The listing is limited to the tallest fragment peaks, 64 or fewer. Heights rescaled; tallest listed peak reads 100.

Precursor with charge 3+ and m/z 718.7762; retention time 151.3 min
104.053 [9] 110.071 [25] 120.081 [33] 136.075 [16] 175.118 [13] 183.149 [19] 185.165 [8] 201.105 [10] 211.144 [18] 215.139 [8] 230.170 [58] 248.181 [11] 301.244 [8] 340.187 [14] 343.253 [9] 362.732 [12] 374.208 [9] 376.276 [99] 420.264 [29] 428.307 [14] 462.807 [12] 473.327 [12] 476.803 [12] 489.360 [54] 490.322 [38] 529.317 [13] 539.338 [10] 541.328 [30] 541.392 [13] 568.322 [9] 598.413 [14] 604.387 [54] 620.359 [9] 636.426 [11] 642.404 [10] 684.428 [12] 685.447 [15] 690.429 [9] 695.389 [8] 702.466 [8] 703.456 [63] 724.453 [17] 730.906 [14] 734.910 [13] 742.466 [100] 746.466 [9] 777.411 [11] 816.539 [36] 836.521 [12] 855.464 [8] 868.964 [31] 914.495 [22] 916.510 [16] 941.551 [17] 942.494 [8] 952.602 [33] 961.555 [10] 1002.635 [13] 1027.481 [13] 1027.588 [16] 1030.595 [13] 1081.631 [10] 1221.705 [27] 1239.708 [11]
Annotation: y1 = 376.28; y2 = 489.36; y3 = 604.39; y4 = 703.46; y5 = 816.54; y7 = 1002.64; b2 = 428.31; b3 = 541.39; b4 = 598.41; b5 = 685.45; b6 = 742.47; b8 = 952.60; b11 = 1239.71; b6-H2O = 724.45; b11-H2O = 1221.71; a1 = 301.24; internal PL-CO = 183.15; internal PL = 211.14; internal PLE = 340.19; tag ion = 230.17
Call: [TMT6plex]-VVLGSGPLEASVLVDIK[TMT6plex]
Match confidence: very high, 99%
Mods: a TMT 6/10/11-plex tag on the N-terminus and a TMT 6/10/11-plex tag on K17
Monoisotopic mass: 2153.3077 Da
Error: -0.4 ppm
Matched intensity: 52%
Protein match: Heparan sulfate proteoglycan 2 (HSPG2, A0ABI8AJX6)
Position in protein: 2241-2257
Organism: Felis catus
Order not fixed by the main ion series: V1-V2, P7-L8, E9-A10

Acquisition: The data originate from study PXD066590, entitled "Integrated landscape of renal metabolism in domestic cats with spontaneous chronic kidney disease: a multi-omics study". Organism: Felis catus. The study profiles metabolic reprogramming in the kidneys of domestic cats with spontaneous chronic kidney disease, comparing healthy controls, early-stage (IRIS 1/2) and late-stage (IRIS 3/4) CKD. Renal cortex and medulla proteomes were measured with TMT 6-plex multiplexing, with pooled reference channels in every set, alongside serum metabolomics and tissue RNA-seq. The sample was digested using trypsin. Instrument for these spectra: Orbitrap Fusion Lumos.